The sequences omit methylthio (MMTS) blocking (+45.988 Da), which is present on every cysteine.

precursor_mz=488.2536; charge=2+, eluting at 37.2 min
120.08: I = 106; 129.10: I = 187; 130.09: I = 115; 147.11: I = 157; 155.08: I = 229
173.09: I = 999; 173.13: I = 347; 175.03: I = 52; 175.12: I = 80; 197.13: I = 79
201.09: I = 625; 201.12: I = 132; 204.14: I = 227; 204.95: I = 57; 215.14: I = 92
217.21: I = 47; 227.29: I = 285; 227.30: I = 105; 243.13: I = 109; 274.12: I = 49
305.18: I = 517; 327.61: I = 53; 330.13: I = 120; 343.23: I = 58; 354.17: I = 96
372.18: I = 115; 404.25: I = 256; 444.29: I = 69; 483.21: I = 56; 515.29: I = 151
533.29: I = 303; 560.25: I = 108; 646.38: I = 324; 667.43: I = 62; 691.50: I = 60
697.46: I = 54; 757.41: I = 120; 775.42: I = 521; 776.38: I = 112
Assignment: AEEIEVTGK
Reliability: very strong, 99%
Modified residues: none; Calculated mass: 974.4920 Da; Precursor mass error: +0.6 ppm; Share of listed intensity explained: 76%; Cleavages seen: 7 of 8; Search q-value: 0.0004; Residues whose order the peaks leave open: A1-E2
Peak identities: 129.10: y1-H2O | 130.09: y1-NH3 | 147.11: y1 | 173.09: a2 | 173.13: internal VT-CO | 201.09: b2 | 201.12: internal VT | 204.14: y2 | 215.14: internal EI-CO | 243.13: internal EI | 305.18: y3 | 330.13: b3 | 354.17: internal EEI-H2O | 372.18: internal EEI | 404.25: y4 | 515.29: y5-H2O | 533.29: y5 | 646.38: y6 | 757.41: y7-H2O | 775.42: y7

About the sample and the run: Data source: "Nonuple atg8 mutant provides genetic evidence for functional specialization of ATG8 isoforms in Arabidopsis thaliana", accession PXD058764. Material from Arabidopsis thaliana was analysed. Sample conditions: strain: Col-0; material: seedlings, 7-day-old; extract: streptavidin pull-down of biotinylated proteins, on-bead trypsin digest. The proteins underwent trypsin digestion. MS2 spectra: HCD, acquired on Orbitrap Exploris 480.